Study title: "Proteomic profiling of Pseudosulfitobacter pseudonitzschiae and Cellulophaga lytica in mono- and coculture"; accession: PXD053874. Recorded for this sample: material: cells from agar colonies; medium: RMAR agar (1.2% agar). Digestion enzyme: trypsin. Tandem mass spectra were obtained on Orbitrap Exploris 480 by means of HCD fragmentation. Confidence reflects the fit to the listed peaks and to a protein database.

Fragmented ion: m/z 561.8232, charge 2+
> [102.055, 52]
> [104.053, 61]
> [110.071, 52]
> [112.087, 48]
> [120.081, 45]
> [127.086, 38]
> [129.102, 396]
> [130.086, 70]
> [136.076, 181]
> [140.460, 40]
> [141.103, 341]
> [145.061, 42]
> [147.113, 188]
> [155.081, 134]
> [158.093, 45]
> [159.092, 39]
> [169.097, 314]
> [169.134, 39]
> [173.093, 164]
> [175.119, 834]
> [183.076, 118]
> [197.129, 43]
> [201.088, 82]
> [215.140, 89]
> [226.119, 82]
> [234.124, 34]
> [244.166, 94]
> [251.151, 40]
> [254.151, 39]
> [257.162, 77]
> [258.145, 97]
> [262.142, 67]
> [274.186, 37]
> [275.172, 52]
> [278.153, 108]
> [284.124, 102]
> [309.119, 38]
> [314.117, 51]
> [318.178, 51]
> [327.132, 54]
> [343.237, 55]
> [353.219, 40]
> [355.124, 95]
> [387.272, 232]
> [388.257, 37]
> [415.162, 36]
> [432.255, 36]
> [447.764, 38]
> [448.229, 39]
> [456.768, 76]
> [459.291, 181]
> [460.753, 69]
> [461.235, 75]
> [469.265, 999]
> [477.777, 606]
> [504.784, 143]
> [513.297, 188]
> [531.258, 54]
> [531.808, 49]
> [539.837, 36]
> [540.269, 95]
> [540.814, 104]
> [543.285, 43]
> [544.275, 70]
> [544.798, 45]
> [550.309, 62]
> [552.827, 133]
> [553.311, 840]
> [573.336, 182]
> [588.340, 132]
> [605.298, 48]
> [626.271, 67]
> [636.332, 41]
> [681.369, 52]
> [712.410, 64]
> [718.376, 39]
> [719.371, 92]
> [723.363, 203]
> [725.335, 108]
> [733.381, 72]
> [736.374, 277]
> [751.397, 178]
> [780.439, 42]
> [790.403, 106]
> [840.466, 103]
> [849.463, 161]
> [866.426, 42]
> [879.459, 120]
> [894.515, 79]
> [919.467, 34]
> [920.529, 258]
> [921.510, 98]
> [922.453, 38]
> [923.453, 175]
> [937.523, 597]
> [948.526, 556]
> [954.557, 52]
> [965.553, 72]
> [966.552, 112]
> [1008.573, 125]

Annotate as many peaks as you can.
{"immonium E": 102.06, "immonium R-17": 112.09, "a2": 141.10, "y1-17": 158.09, "b2": 169.10, "y1": 175.12, "int(PQ)": 226.12, "y2-17": 257.16, "y2": 274.19, "y3": 387.27, "y8-17^2": 469.27, "y8^2": 477.78, "y9-17^2": 504.78, "y9^2": 513.30, "b5": 550.31, "parent-17^2": 553.31, "y5": 573.34, "int(PQRGEI)": 681.37, "y6-17": 712.41, "b7": 736.37, "y7-17": 840.47, "b8": 849.46, "a9": 920.53, "y8-17": 937.52, "b9": 948.53, "y8": 954.56}

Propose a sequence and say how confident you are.
PAPQRGEIVR (99%)

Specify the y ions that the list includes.
y1, y2, y3, y5, y8 and y9.

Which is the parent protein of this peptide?
aldehyde dehydrogenase (NAD(+)) (Celly_1128, F0RFK8, Cellulophaga lytica), residues 79 to 88.